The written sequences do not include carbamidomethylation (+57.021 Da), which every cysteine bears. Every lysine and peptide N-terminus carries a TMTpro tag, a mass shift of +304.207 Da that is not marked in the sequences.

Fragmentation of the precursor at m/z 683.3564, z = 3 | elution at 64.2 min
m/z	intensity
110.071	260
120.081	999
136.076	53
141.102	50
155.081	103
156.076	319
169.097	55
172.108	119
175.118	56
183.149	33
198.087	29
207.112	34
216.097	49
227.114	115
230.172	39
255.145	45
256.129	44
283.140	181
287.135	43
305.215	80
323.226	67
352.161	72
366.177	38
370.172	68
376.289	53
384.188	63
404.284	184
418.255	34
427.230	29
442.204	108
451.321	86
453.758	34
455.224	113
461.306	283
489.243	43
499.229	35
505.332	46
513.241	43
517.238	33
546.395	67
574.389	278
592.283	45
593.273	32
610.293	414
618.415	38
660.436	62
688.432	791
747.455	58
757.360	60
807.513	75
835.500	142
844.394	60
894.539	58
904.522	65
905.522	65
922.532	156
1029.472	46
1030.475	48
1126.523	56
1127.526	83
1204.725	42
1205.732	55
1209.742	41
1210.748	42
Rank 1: VGLNFSPGQSFPASQAH
Posterior probability: 0.99
Elemental formula: C86[13C]7H139N23[15N]2O27
Bond coverage: 14 of 16
From protein: Alpha-2-macroglobulin (A2M, Q7SIH1)
Residues: 568-584
Species: Bos taurus
Peptide ends: one end was not made by the enzyme
Annotation: 110.071 immonium H | 120.081 immonium F | 141.102 internal PA-28 | 155.081 internal PG | 156.076 y1 | 169.097 internal PA | 198.087 internal QS-18 | 216.097 internal QS | 227.114 y2 | 256.129 internal PAS | 283.140 internal PGQ | 287.135 internal ASQ | 305.215 intact tag | 370.172 internal SPGQ | 376.289 a1 | 384.188 internal PASQ | 404.284 b1 | 442.204 y4 | 455.224 internal PASQA | 461.306 b2 | 513.241 y5 | 517.238 internal PGQSF | 546.395 a3 | 574.389 b3 | 592.283 y6-18 | 593.273 y6-17 | 610.293 y6 | 660.436 a4 | 688.432 b4 | 757.360 y7 | 835.500 b5 | 844.394 y8 | 894.539 a6 | 904.522 b6-18 | 905.522 b6-18+i | 922.532 b6 | 1029.472 y10 | 1030.475 y10+i | 1126.523 y11

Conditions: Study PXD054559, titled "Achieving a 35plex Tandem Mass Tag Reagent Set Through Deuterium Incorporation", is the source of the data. Sample origin: Homo sapiens. Protein digestion was performed with trypsin. Peptides were fragmented with HCD.